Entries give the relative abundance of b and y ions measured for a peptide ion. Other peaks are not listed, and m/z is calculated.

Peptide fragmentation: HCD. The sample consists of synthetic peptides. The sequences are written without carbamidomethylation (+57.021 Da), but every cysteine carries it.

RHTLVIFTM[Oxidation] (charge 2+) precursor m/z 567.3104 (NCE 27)
166.05=8197 [y1]
254.65=89 [b4++]
267.10=9994 [y2]
294.17=289 [b2]
304.19=340 [b5++]
360.73=1219 [b6++]
395.21=354 [b3]
414.17=4436 [y3]
434.26=832 [b7++]
484.79=1189 [b8++]
508.30=1116 [b4]
527.25=1432 [y4]
607.37=5893 [b5]
626.32=290 [y5]
720.45=9999 [b6]
739.41=94 [y6]
867.52=9130 [b7]
968.57=3608 [b8]

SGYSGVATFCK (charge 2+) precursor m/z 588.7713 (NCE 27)
145.06=749 [b2]
147.11=704 [y1]
307.14=1949 [y2]
308.12=3161 [b3]
395.16=1350 [b4]
452.18=668 [b5]
454.21=1660 [y3]
516.74=1035 [y9++]
545.26=186 [y10++]
551.25=788 [b6]
555.26=2580 [y4]
622.28=299 [b7]
626.30=6684 [y5]
723.33=151 [b8]
725.37=1858 [y6]
782.39=6742 [y7]
869.42=9999 [y8]
1030.43=60 [b10]
1032.48=762 [y9]
1089.50=280 [y10]

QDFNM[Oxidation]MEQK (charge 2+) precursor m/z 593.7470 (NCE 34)
147.11=9999 [y1]
244.09=3396 [b2]
275.17=6728 [y2]
404.21=3435 [y3]
535.25=5883 [y4]
682.29=4436 [y5]
796.33=4443 [y6]
943.40=3237 [y7]
1058.43=830 [y8]

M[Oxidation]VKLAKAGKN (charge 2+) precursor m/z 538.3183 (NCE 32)
133.06=3982 [y1]
247.11=2727 [b2]
415.27=2766 [y8++]
472.29=9999 [b9++]
588.35=3945 [y6]
701.43=5141 [y7]
829.53=7577 [y8]

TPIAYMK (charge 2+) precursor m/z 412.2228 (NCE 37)
147.11=8495 [y1]
199.11=1639 [b2]
278.15=9999 [y2]
312.19=245 [b3]
361.70=1942 [y6++]
383.23=752 [b4]
441.22=4719 [y3]
512.25=8134 [y4]
625.34=4890 [y5]
722.39=798 [y6]

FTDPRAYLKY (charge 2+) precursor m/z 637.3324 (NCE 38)
182.08=4138 [y1]
249.12=1395 [b2]
310.18=3630 [y2]
344.67=169 [b6++]
364.15=499 [b3]
423.26=302 [y3]
426.21=258 [b7++]
455.76=1456 [y7++]
617.30=752 [b5]
688.34=1280 [b6]
851.40=4357 [b7]
910.51=9999 [y7]
964.49=3174 [b8]
1092.58=469 [b9]
1126.59=331 [y9]

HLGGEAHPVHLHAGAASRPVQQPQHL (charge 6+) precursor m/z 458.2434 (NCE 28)
132.10=1706 [y1]
247.64=3015 [y4++]
251.15=7553 [b2]
269.16=9999 [y2]
351.67=3408 [b7++]
365.19=1066 [b4]
397.22=1316 [y3]
429.22=4450 [b12+++]
452.90=1947 [b13+++]
471.91=5717 [b14+++]
494.27=8197 [y4]
495.59=3144 [b15+++]
518.26=4990 [b10++]
519.27=1582 [b16+++]
548.28=1564 [b17+++]
565.27=5449 [b6]
574.80=2988 [b11++]
600.31=1169 [b18+++]
643.33=791 [b12++]
666.36=993 [y12++]
702.33=2185 [b7]
707.36=705 [b14++]
855.46=635 [y16++]
898.45=796 [b9]

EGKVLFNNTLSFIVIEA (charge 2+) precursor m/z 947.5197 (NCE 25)
219.10=2141 [y2]
315.17=597 [b3]
332.18=5654 [y3]
431.25=975 [y4]
527.32=1031 [b5]
602.32=627 [b11++]
674.39=1651 [b6]
675.86=2140 [b12++]
732.40=8783 [b13++]
781.93=9999 [b14++]
788.43=691 [b7]
838.47=2778 [b15++]
903.00=1631 [b16++]
1203.64=705 [b11]
1350.71=1631 [b12]
1463.79=2301 [b13]
1562.86=3108 [b14]

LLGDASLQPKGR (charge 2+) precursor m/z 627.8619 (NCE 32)
175.12=1442 [y1]
227.18=2883 [b2]
232.14=1006 [y2]
284.20=333 [b3]
360.24=252 [y3]
399.22=590 [b4]
428.75=1311 [y8++]
457.29=6381 [y4]
486.27=872 [y9++]
514.78=4074 [y10++]
557.29=597 [b6]
571.32=3144 [y11++]
585.35=2063 [y5]
698.43=1894 [y6]
785.46=3125 [y7]
856.50=2888 [y8]
971.53=1189 [y9]
1028.55=9999 [y10]
1141.63=837 [y11]

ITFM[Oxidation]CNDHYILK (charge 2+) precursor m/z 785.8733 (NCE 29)
147.11=7060 [y1]
215.14=2798 [b2]
260.20=8036 [y2]
373.28=3008 [y3]
536.34=3383 [y4]
599.74=3032 [b9++]
605.27=6357 [y9++]
673.40=3276 [y5]
678.81=9999 [y10++]
729.33=8764 [y11++]
902.47=1059 [y7]
1062.50=6933 [y8]
1198.47=3200 [b9]
1209.54=4267 [y9]
1311.55=3271 [b10]
1356.61=3872 [y10]
1424.63=1161 [b11]

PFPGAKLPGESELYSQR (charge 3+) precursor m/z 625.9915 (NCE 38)
175.12=4797 [y1]
245.13=2776 [b2]
303.18=424 [y2]
390.21=1454 [y3]
553.27=2685 [y4]
583.28=1158 [y10++]
666.36=2289 [y5]
795.40=1115 [y6]
882.43=1639 [y7]
1068.50=1412 [y9]
1165.55=9999 [y10]
1278.63=1857 [y11]

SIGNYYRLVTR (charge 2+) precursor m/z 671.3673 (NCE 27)
175.12=9999 [y1]
201.12=4809 [b2]
258.14=1684 [b3]
276.17=1313 [y2]
372.19=953 [b4]
375.24=1317 [y3]
488.32=2549 [y4]
535.25=1195 [b5]
542.80=778 [y8++]
571.31=2734 [y9++]
584.31=715 [b10++]
627.85=614 [y10++]
644.42=1052 [y5]
854.42=1056 [b7]
967.50=1002 [b8]
1066.57=1925 [b9]
1167.62=5165 [b10]